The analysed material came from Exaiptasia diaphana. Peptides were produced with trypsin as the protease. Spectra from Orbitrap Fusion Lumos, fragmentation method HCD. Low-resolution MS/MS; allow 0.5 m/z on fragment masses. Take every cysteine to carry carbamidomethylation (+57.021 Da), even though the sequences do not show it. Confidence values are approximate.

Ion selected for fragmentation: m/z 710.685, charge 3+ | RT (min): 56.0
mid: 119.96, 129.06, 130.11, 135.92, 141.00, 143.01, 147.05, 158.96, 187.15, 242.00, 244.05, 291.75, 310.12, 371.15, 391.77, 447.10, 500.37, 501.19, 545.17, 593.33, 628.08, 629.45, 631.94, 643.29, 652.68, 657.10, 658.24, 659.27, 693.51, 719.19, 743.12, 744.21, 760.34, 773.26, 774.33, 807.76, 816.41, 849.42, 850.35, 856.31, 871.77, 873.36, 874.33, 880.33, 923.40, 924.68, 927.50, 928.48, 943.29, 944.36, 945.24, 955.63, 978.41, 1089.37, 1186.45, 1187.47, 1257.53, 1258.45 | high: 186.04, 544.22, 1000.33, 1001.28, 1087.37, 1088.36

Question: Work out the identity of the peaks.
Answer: y10 (1087.37); y10 isotope (1088.36); y4 (544.22); b2 (186.04); y9 (1000.33); y6 (773.26); y12 (1257.53); y11 (1186.45); y4 isotope (545.17); y12^2+ (629.45); y5 (658.24); b9-NH3 (856.31); b10 (944.36); y1-H2O or b3^2+ (129.06); y12 isotope (1258.45); b9 (873.36); b4 (371.15); b8 (760.34); y3 (447.10); y17^2+ (880.33); y1 (147.05); immonium Y (135.92); immonium F (119.96); y2 (310.12); y8 (943.29); b10 isotope (945.24); y6 isotope (774.33); y16^2+ (816.41)

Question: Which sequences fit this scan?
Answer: ANANQGFGIAVSGGLDNPHYK
ID confidence: 99%
Alternative assignments: -

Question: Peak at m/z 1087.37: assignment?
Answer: The signal at m/z 1087.37 corresponds to y10, namely the last 10 residues (SGGLDNPHYK), charge 1+.

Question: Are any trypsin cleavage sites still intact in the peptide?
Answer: It has none.

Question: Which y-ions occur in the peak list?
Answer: y1, y2, y3, y4, y5, y6, y8, y9, y10, y11, y12, y16 and y17.

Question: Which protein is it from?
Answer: Tight junction protein ZO-1-like (A0A913X555), residues 222 to 242.